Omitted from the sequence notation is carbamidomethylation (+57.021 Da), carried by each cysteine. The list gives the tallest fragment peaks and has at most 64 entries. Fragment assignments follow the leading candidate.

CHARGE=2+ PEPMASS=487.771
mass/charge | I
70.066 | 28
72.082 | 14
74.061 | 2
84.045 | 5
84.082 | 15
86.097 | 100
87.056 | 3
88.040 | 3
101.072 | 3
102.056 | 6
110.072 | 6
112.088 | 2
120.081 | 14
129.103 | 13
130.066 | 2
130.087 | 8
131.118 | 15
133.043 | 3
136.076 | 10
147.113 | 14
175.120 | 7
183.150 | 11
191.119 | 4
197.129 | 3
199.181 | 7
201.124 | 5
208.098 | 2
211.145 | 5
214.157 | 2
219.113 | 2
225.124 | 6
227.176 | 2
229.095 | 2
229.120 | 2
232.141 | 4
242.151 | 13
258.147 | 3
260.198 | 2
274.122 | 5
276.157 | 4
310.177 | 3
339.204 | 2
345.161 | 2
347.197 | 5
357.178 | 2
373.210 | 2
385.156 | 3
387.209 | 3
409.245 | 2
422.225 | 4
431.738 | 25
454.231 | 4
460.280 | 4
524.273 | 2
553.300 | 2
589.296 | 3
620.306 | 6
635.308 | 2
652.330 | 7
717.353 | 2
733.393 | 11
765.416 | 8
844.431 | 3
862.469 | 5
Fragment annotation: 84.045 -> immonium E-H2O | 84.082 -> immonium K-NH3 | 86.097 -> immonium L/I | 101.072 -> immonium Q | 102.056 -> immonium E | 129.103 -> y1-H2O | 130.087 -> y1-NH3 | 133.043 -> immonium C(cam) | 147.113 -> y1 | 214.157 -> a2 | 225.124 -> b2-NH3 | 242.151 -> b2 | 258.147 -> y2-H2O | 276.157 -> y2 | 345.161 -> int CLA | 347.197 -> y3 | 387.209 -> int LCL | 422.225 -> y7-H2O++ | 460.280 -> y4 | 620.306 -> y5 | 733.393 -> y6 | 844.431 -> y7-NH3
Suggested sequence: LQLCLAEK
Certainty: secure
Modifications: only the fixed ones; Formula: C42H75N11O13S; Monoisotopic mass: 973.5267 Da; Intensity explained: 49%; Backbone bonds with an ion: 6 of 7; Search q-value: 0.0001; Protein match: Tax1-binding protein 1 (TAX1BP1, Q86VP1); Position in protein: 325-332; Measured neutral mass: 973.527 Da; Order taken from the database: L1-Q2

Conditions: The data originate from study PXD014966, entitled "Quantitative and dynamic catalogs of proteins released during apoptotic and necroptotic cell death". organism=Homo sapiens. The sample: time: 7 h; method: label-free. Proteins were digested with trypsin. MS2 fragmentation method: HCD.